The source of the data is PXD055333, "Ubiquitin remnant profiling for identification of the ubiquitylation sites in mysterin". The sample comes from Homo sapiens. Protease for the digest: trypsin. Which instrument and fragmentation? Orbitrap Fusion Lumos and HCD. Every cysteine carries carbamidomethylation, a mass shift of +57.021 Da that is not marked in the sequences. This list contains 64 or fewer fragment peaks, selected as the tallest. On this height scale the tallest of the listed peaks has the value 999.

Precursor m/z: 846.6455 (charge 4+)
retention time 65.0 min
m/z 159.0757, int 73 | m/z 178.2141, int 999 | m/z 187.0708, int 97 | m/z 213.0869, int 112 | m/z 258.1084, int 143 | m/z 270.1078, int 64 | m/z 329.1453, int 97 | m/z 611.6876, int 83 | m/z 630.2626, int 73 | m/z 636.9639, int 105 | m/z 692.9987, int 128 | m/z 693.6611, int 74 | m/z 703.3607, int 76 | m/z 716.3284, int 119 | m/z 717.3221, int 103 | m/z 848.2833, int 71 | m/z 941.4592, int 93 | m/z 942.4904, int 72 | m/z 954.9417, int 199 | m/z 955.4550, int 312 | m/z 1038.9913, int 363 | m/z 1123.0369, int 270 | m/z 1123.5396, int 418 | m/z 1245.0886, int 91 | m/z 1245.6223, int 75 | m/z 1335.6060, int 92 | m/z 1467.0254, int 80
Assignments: 941.4592 (y_8), 954.9417 (y_17²⁺), 636.9639 (y_17³⁺), 1038.9913 (y_19²⁺ +PA), 692.9987 (y_19³⁺), 1123.0369 (y_21²⁺ +PA), 187.0708 (b_2 +DA), 258.1084 (b_3 +A), 329.1453 (b_4 +A), 1335.6060 (y_27-NH3²⁺), 159.0757 (a_2), 270.1078 (GPD internal), 1123.5396 (y_21²⁺ isotope)
Peptide call: DAAAGPDVGAAGDAPAPAPNK[+114.0429]DGDAGVGSGHWELR (60%)